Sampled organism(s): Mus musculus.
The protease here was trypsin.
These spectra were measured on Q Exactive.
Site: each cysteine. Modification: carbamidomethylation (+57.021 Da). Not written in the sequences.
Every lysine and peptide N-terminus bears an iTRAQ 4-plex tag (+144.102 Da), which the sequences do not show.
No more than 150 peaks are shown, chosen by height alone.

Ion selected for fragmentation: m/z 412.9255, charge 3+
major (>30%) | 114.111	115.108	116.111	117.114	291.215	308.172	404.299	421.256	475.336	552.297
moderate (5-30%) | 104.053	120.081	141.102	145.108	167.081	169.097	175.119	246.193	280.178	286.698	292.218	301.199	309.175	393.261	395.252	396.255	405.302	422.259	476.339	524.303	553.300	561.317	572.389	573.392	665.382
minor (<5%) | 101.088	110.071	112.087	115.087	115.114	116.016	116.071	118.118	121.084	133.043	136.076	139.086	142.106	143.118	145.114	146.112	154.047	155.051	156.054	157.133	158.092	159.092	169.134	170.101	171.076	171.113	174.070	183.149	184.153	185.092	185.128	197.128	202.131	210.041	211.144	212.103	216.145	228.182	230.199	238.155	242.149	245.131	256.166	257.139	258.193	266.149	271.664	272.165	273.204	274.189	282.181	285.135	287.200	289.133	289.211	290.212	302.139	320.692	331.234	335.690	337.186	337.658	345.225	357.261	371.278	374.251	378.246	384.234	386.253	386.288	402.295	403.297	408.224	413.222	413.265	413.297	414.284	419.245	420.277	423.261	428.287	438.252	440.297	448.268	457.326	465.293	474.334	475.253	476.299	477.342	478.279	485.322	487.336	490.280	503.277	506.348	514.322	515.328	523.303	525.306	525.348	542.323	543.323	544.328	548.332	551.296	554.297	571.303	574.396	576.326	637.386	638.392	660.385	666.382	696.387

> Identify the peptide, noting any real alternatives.
YLMLPALK
Confidence: 0.99

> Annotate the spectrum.
immonium M (104.053); tag reporter (114.111); tag reporter (115.108); tag reporter (115.114); tag reporter (116.111); tag reporter (117.114); tag reporter 13C (118.118); immonium Y (136.076); PA-CO internal (141.102); PA-CO internal 13C (142.106); whole tag (145.108); whole tag 13C (146.112); AL-CO internal (157.133); PA internal (169.097); PA internal 13C (170.101); LP-CO internal (183.149); AL internal (185.128); LP internal (211.144); LM internal (245.131); y1-H2O (273.204); y1-NH3 (274.189); a1 (280.178); LPA internal (282.181); y4²⁺ (286.698); y4²⁺ 13C (287.200); y1 (291.215); y1 13C (292.218); b1 (308.172); b1 13C (309.175); y2-H2O (386.288); a2 (393.261); y2 (404.299); y2 13C (405.302); MLPA internal (413.222); b2 (421.256); b2 13C (422.259); b2 13C2 (423.261); y3-H2O (457.326); y3 (475.336); y3 13C (476.339); y3 13C2 (477.342); a3 (524.303); a3 13C (525.306); b3 (552.297); b3 13C (553.300); y4 (572.389); y4 13C (573.392); y4 13C2 (574.396); a4 (637.386); a4 13C (638.392); b4 (665.382); b4 13C (666.382)